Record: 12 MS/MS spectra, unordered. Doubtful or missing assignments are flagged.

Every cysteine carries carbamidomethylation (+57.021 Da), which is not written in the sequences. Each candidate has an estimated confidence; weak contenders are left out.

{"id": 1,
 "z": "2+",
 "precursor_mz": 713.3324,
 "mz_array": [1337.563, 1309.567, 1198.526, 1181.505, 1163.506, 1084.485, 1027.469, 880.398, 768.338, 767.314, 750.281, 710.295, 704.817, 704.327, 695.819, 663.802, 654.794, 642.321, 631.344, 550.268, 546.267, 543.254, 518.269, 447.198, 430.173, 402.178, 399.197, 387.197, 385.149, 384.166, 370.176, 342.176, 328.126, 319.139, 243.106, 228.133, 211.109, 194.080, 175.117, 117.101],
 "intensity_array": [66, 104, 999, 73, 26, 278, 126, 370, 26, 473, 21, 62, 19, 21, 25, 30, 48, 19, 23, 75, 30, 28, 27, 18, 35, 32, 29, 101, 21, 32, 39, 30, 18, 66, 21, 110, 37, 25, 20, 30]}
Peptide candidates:
1) VQNGFLGCYPDR, 99%
Chemical formula: C62H92N18O19S
Theoretical neutral mass: 1424.6507 Da
Cleavages seen: 10 of 11
Fragment annotation: 175.117 [y1+], 211.109 [b2-NH3+], 228.133 [b2+], 319.139 [NGF internal], 342.176 [b3+], 370.176 [y3-NH3+], 384.166 [y6++], 387.197 [y3+], 399.197 [b4+], 447.198 [QNGF internal], 518.269 [a5+], 546.267 [b5+], 550.268 [y4+], 642.321 [b6-NH3+], 654.794 [y11-H2O++], 663.802 [y11++], 704.327 [parent-H2O++], 704.817 [parent-NH3++], 710.295 [y5+], 750.281 [y6-NH3+], 767.314 [y6+], 880.398 [y7+], 1027.469 [y8+], 1084.485 [y9+], 1181.505 [y10-NH3+], 1198.526 [y10+], 1309.567 [y11-NH3+]

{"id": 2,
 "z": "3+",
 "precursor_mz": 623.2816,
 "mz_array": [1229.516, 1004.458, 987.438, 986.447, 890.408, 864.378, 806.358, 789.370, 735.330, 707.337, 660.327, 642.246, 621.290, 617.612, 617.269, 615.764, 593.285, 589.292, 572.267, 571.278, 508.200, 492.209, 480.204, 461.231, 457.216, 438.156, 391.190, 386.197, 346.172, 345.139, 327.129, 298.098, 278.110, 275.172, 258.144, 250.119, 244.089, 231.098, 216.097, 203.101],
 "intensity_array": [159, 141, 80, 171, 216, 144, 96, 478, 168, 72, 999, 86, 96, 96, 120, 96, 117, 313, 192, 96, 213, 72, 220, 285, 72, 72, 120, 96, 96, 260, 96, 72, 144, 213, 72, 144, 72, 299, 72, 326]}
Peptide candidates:
1) TENYINENTEAQGEQK, 99%
Chemical formula: C76H118N22O33
Theoretical neutral mass: 1866.8232 Da
Cleavages seen: 12 of 15
Fragment annotation: 203.101 [a2+], 216.097 [NT internal], 231.098 [b2+], 244.089 [EN internal], 250.119 [NY-CO internal], 258.144 [y2-NH3+], 275.172 [y2+], 278.110 [NY internal], 327.129 [b3-H2O+], 345.139 [b3+], 386.197 [y3-H2O+], 461.231 [y4+], 480.204 [a4+], 508.200 [b4+], 571.278 [y5-H2O+], 572.267 [y5-NH3+], 589.292 [y5+], 615.764 [y11-NH3++], 617.269 [parent-H2O+++], 617.612 [parent-NH3+++], 621.290 [b5+], 660.327 [y6+], 707.337 [a6+], 735.330 [b6+], 789.370 [y7+], 864.378 [b7+], 890.408 [y8+], 986.447 [y9-H2O+], 987.438 [y9-NH3+], 1004.458 [y9+], 1229.516 [y11-H2O+]

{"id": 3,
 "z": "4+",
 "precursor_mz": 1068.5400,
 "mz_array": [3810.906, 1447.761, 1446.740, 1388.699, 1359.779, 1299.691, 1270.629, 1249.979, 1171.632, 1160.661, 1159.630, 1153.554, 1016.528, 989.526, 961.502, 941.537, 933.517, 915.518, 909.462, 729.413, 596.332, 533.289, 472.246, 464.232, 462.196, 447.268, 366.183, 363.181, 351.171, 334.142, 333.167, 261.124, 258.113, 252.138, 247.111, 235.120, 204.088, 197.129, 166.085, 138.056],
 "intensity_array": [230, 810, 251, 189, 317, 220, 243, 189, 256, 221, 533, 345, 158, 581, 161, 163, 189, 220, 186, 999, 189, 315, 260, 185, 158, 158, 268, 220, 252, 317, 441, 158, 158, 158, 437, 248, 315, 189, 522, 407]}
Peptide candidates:
1) VM[Oxidation]SQPGM[Oxidation]QATCAIRDPNVTFLPHQTVSIGLPYPVSLDAK, 60%
2) anything else, 40%
Fragment annotation: 247.111 [b2+], 334.142 [b3+], 462.196 [b4+], 533.289 [y5+], 729.413 [y7+], 989.526 [y9+], 1159.630 [y11+], 1270.629 [y35+++]

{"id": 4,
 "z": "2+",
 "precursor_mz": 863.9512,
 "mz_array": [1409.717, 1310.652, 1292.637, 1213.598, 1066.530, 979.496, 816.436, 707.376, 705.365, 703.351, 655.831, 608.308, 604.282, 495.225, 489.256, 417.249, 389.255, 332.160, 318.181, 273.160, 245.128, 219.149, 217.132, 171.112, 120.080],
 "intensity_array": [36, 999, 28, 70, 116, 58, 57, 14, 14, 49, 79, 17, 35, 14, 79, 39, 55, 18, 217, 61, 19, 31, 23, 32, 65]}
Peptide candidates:
1) VAFVPFSYLVDQWR, 99%
Chemical formula: C85H119N19O20
Theoretical neutral mass: 1725.8879 Da
Cleavages seen: 10 of 13
Fragment annotation: 120.080 [immonium F], 171.112 [b2+], 217.132 [PF-CO internal], 245.128 [PF internal], 318.181 [b3+], 332.160 [PFS internal], 389.255 [a4+], 417.249 [b4+], 489.256 [y3+], 495.225 [PFSY internal], 604.282 [y4+], 608.308 [PFSYL internal], 655.831 [y10++], 703.351 [y5+], 705.365 [y11++], 707.376 [PFSYLV internal], 816.436 [y6+], 979.496 [y7+], 1066.530 [y8+], 1213.598 [y9+], 1292.637 [y10-H2O+], 1310.652 [y10+], 1409.717 [y11+]

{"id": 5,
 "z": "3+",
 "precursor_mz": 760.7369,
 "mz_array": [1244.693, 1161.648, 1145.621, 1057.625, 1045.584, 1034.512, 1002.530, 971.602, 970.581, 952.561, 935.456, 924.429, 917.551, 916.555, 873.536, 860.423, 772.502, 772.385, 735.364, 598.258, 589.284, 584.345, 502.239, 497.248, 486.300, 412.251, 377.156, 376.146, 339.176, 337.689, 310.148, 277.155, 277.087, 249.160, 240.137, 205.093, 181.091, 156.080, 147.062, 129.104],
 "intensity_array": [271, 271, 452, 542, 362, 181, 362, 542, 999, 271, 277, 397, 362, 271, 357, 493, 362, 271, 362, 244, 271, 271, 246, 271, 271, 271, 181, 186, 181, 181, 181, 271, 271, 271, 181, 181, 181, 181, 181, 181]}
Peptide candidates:
1) YIM[Oxidation]DKWAPTTSPTQTLAIVK, 90%
Chemical formula: C104H166N24O31S
Theoretical neutral mass: 2279.1872 Da
Cleavages seen: 6 of 19
Fragment annotation: 249.160 [a2+], 277.155 [b2+], 502.239 [b8-H2O++], 772.502 [y7+], 873.536 [y8+], 924.429 [b7+], 970.581 [y9+], 1002.530 [y18++], 1057.625 [y10+]

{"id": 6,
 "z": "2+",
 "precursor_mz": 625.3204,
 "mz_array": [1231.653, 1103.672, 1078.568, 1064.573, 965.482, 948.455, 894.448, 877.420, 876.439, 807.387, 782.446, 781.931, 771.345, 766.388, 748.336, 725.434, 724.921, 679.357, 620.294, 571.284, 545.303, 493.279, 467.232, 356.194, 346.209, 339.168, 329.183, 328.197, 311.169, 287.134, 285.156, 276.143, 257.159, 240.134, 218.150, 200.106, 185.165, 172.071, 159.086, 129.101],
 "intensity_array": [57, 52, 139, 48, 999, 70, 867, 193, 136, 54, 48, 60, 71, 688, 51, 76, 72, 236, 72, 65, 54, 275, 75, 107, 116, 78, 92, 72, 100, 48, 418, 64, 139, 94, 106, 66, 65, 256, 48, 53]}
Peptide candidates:
1) GNLAQSWFQAK, 99%
Chemical formula: C57H84N16O16
Theoretical neutral mass: 1248.6251 Da
Cleavages seen: 8 of 10
Fragment annotation: 129.101 [y1-H2O+], 172.071 [b2+], 218.150 [y2+], 257.159 [a3+], 285.156 [b3+], 287.134 [AQS internal], 328.197 [y3-H2O+], 329.183 [y3-NH3+], 339.168 [b4-NH3+], 346.209 [y3+], 356.194 [b4+], 493.279 [y4+], 571.284 [b6+], 679.357 [y5+], 766.388 [y6+], 876.439 [y7-H2O+], 877.420 [y7-NH3+], 894.448 [y7+], 948.455 [y8-NH3+], 965.482 [y8+], 1078.568 [y9+]

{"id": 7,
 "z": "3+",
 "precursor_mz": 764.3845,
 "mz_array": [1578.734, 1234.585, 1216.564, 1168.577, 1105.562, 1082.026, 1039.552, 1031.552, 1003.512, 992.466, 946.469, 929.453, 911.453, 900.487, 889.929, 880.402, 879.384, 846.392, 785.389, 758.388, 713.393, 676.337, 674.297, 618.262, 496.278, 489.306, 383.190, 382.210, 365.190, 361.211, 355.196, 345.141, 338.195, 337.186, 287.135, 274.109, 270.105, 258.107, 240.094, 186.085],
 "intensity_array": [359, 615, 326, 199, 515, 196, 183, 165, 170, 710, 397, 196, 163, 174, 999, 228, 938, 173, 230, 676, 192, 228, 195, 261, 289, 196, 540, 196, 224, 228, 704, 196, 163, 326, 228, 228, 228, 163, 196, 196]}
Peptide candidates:
1) QGTLLSLSEQELLDCDKVDK, 99%
Chemical formula: C96H163N25O37S
Theoretical neutral mass: 2290.1362 Da
Cleavages seen: 12 of 19
Fragment annotation: 186.085 [b2+], 258.107 [EQ internal], 270.105 [b3-NH3+], 287.135 [b3+], 345.141 [SEQ internal], 361.211 [y3+], 382.210 [b4-H2O+], 383.190 [b4-NH3+], 489.306 [y4+], 496.278 [b5-NH3+], 758.388 [parent-H2O+++], 879.384 [y7+], 889.929 [y15++], 946.469 [y16++], 992.466 [y8+], 1039.552 [b10-H2O+], 1082.026 [y19++], 1105.562 [y9+], 1168.577 [b11-H2O+], 1216.564 [y10-H2O+], 1234.585 [y10+], 1578.734 [y13+]

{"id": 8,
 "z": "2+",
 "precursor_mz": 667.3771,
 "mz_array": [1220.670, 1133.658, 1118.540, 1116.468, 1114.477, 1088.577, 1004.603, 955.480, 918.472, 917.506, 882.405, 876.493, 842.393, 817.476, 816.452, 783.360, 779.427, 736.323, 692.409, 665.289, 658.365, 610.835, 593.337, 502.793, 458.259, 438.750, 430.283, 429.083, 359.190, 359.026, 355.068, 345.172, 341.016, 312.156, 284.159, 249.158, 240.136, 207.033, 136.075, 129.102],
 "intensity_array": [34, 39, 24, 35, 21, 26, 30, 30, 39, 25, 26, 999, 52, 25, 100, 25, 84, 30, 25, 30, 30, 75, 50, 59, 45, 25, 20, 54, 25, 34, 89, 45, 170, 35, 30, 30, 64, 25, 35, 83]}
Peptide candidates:
1) ISEKPSVYLAAR, 99%
Chemical formula: C60H100N16O18
Theoretical neutral mass: 1332.7402 Da
Cleavages seen: 8 of 11
Fragment annotation: 136.075 [immonium Y], 284.159 [PSV internal], 312.156 [b3-H2O+], 430.283 [y4+], 438.750 [y8++], 458.259 [b4+], 502.793 [y9++], 593.337 [y5+], 610.835 [y11++], 658.365 [parent-H2O++], 692.409 [y6+], 779.427 [y7+], 876.493 [y8+], 1004.603 [y9+], 1088.577 [b10+], 1220.670 [y11+]

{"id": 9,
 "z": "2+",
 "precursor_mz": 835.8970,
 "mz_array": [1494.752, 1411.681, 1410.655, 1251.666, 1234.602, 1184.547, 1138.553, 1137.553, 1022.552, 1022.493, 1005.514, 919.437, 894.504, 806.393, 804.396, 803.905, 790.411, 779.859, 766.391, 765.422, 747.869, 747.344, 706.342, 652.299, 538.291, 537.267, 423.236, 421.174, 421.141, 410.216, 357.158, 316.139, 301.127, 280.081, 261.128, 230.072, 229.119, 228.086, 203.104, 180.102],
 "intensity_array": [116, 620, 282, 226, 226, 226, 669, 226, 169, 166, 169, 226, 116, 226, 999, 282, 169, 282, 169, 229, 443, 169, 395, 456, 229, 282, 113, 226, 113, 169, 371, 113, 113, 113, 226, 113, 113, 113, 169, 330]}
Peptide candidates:
1) IM[Oxidation]CLDEKIDNFTR, 90%
Chemical formula: C70H115N19O24S2
Theoretical neutral mass: 1669.7804 Da
Cleavages seen: 4 of 12
Fragment annotation: 261.128 [b2+], 357.158 [b3-CH4SO+], 423.236 [y3+], 652.299 [y5+], 1005.514 [y8-NH3+], 1137.553 [y9+], 1410.655 [y11+]

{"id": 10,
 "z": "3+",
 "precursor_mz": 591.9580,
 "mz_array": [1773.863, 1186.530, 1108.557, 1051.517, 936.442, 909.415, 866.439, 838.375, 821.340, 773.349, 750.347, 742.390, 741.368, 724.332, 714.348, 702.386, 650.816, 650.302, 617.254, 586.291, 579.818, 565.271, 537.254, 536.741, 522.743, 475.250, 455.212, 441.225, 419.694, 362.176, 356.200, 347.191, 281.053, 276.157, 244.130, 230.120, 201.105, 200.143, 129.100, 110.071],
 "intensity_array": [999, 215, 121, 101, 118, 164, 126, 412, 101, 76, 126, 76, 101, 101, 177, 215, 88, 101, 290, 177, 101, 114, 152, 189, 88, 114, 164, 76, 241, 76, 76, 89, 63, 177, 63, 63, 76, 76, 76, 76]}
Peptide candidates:
1) HRSPSTGDAYNLQAKE, 99%
Chemical formula: C74H116N24O27
Theoretical neutral mass: 1772.8442 Da
Cleavages seen: 8 of 15
Fragment annotation: 110.071 [immonium H], 276.157 [y2+], 347.191 [y3+], 362.176 [b7++], 419.694 [b8++], 455.212 [b9++], 475.250 [y4+], 536.741 [b10++], 586.291 [parent-NH3+++], 650.302 [b12++], 702.386 [y6+], 714.348 [b13++], 821.340 [b8-NH3+], 838.375 [b8+], 909.415 [b9+], 1051.517 [y9+], 1186.530 [b11+]

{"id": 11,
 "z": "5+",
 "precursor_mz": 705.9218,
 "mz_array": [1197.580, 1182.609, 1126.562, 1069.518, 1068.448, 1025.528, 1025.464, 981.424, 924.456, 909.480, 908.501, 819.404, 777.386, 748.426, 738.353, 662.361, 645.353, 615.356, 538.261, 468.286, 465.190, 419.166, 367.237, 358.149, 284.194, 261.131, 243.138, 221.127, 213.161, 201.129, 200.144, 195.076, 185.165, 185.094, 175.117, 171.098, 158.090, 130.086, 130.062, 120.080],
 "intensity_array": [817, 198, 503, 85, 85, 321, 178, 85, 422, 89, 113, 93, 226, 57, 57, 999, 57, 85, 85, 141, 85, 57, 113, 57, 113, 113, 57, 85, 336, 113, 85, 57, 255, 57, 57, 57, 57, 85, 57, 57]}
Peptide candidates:
1) WECVEQPCPHRCALEGGSFVTTFDARPYR, 60%
2) anything else, 40%
Fragment annotation: 120.080 [immonium F], 158.090 [y1-NH3+], 175.117 [y1+], 465.190 [TTFD internal], 645.353 [y5-NH3+], 662.361 [y5+], 777.386 [y6+], 924.456 [y7+], 1025.528 [y8+], 1068.448 [b18-H2O++], 1126.562 [y9+]

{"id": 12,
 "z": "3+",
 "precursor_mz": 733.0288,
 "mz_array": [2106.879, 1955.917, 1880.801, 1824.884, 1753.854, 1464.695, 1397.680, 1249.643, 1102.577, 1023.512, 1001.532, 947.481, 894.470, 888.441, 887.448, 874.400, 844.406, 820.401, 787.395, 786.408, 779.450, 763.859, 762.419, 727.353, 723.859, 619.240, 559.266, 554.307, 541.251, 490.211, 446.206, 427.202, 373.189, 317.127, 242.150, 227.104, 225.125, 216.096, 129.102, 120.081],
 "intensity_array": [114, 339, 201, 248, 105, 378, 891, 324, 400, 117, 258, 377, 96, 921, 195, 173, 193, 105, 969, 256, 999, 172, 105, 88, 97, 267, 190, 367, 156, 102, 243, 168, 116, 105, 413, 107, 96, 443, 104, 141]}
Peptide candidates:
1) LQMANLEPYNEDPKPQGPR, 99%
Chemical formula: C95H149N27O31S
Theoretical neutral mass: 2196.0634 Da
Cleavages seen: 10 of 18
Fragment annotation: 225.125 [b2-NH3+], 227.104 [EP internal], 242.150 [b2+], 317.127 [MAN internal], 373.189 [b3+], 427.202 [b4-NH3+], 541.251 [b5-NH3+], 554.307 [y5+], 727.353 [parent-NH3+++], 762.419 [y7-NH3+], 763.859 [y13++], 779.450 [y7+], 820.401 [y14++], 894.470 [y8+], 1023.512 [y9+], 1397.680 [y12+], 1753.854 [y15+], 1824.884 [y16+], 1955.917 [y17+]

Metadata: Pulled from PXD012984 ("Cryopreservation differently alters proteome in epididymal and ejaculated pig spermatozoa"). The biological material was derived from Sus scrofa domesticus. Sperm pellets extracted in urea/thiourea/CHAPS buffer, cleaned by 1D SDS-PAGE, in-gel trypsin digestion; nanoLC C18 180 min gradient on TripleTOF 5600, data-dependent acquisition for the spectral library and SWATH for quantification. Experimental condition: material: spermatozoa. Peptides were produced with trypsin as the protease. Measured on TripleTOF 5600.